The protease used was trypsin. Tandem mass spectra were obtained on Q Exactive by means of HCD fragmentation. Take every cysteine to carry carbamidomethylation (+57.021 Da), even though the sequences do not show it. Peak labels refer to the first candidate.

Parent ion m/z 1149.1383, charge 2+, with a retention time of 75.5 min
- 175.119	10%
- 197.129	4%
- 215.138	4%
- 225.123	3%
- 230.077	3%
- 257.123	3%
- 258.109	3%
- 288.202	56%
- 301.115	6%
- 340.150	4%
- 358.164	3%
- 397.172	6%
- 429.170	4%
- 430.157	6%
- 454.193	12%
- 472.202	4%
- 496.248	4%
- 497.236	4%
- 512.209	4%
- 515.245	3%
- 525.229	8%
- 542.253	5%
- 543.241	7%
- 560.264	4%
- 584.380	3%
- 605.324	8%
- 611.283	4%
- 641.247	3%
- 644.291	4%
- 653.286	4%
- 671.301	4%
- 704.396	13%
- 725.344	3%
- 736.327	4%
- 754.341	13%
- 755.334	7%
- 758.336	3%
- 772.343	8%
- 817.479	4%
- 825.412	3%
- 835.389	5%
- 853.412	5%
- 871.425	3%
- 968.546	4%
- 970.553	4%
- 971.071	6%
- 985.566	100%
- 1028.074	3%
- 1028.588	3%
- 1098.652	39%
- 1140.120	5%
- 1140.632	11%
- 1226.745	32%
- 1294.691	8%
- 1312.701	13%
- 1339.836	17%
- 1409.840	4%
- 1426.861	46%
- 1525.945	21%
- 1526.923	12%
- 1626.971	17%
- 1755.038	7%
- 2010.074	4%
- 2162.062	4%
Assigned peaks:
ion	m/z
y1 +R	175.119
y2 +L	288.202
y5 +TTD	605.324
y6 +V	704.396
y7 +I	817.479
y9 +PA	985.566
y10 +L	1098.652
y11 +K	1226.745
y12 +L	1339.836
y13 +S	1426.861
y14 +V	1525.945
y15 +T	1626.971
y16 +Q	1755.038
y19²⁺ +GGA	970.553
y20²⁺ +D	1028.074
b3 +EID	358.164
b5 +GG	472.202
b6 +A	543.241
b7 +Q	671.301
b8 +T	772.343
b9 +V	871.425
b13	1312.701
b20	2010.074
y9-NH3	968.546
y13-NH3	1409.840
b2-H2O	225.123
b3-H2O	340.150
b4-H2O	397.172
b5-H2O	454.193
b6-H2O	525.229
b7-H2O	653.286
b8-H2O	754.341
b9-H2O	853.412
b13-H2O	1294.691
a2	215.138
a6	515.245
precursor-H2O²⁺	1140.120
precursor-NH3²⁺	1140.632
internal-DGG	230.077
internal-GAQ	257.123
internal-DGGA	301.115
Top candidate: EIDGGAQTVSLKLPAIVTTDLR
Assignment confidence: 0.99
Modified residues: none; Cleavages seen: 16 of 21; Observed mass: 2296.262 Da